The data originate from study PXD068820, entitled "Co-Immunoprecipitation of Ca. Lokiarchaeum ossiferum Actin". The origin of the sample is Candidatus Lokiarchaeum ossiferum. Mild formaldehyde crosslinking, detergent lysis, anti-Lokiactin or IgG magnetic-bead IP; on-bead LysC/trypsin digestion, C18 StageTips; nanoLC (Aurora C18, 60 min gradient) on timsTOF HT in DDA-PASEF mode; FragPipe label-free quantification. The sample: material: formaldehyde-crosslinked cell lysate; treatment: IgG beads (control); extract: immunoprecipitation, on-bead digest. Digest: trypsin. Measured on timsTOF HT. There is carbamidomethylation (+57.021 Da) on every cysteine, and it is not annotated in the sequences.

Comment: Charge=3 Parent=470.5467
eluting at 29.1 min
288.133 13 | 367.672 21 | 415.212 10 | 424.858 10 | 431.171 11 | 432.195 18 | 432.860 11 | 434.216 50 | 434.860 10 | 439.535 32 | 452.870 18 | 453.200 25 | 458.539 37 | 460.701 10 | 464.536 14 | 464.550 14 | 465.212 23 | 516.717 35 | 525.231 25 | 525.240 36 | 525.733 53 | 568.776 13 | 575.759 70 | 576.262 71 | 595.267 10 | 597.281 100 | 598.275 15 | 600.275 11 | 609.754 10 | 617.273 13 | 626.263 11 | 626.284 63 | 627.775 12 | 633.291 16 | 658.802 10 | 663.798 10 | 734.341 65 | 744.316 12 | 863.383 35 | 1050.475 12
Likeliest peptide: GTTTWEHYQMR - almost certain
Modified residues: none; Elemental formula: C61H88N18O19S; Monoisotopic mass: 1408.6194 Da; Precursor mass error: -0.8 ppm; Explained intensity: 57%; Bond coverage: 7 of 10; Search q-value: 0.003; From protein: Small ribosomal subunit protein uS10 (rps10, A0ABY6HK25); Organism: Candidatus Lokiarchaeum; Neutral mass: 1408.618 Da; Specificity: one end was not made by the enzyme
Fragment assignments: y4 at 597.28, y8++ iso1 at 576.26, y8++ at 575.76, y5 at 734.34, y9++ at 626.28, y3 at 434.22, y6 at 863.38, y7-NH3++ at 516.72, y7++ at 525.23, y5++ at 367.67, y6++ at 432.20, y9-H2O++ at 617.27, internal TW at 288.13, b10-NH3++ at 609.75